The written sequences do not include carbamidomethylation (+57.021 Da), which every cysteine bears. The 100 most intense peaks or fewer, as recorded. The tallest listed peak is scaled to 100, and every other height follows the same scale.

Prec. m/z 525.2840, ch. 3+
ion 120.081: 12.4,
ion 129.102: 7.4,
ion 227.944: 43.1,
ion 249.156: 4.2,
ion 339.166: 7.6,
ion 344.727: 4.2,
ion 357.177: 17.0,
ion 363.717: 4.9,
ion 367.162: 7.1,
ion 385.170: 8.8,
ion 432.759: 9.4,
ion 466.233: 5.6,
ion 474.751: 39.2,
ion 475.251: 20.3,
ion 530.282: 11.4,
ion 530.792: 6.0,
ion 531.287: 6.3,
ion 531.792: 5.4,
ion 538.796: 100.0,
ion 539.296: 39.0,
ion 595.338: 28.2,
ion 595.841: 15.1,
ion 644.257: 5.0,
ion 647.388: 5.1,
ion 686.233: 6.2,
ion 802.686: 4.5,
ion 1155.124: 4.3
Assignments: 129.10 is y1-H2O; 357.18 is a4; 367.16 is b4-H2O; 385.17 is b4; 432.76 is y6 2+; 530.28 is y8-NH3 2+; 538.80 is y8 2+; 539.30 is y8 2+ 13C; 595.34 is y9 2+; 595.84 is y9 2+ 13C
Ranking: {"(pyro)-QSSVIPDREYLRK": "fairly high"}
PTMs: cyclisation to pyroglutamate on the N-terminus; Calculated mass: 1572.8260 Da; Mass error: +2.6 ppm; Explained intensity: 57%; Backbone bonds with an ion: 3 of 12; Measured neutral mass: 1572.830 Da

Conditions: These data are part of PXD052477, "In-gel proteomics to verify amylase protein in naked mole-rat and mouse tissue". The study covers Mus musculus and Heterocephalus glaber. Sample details: extract: in-gel tryptic digest. Proteins were subjected to digestion with trypsin. Measured on Orbitrap Exploris 480 (HCD).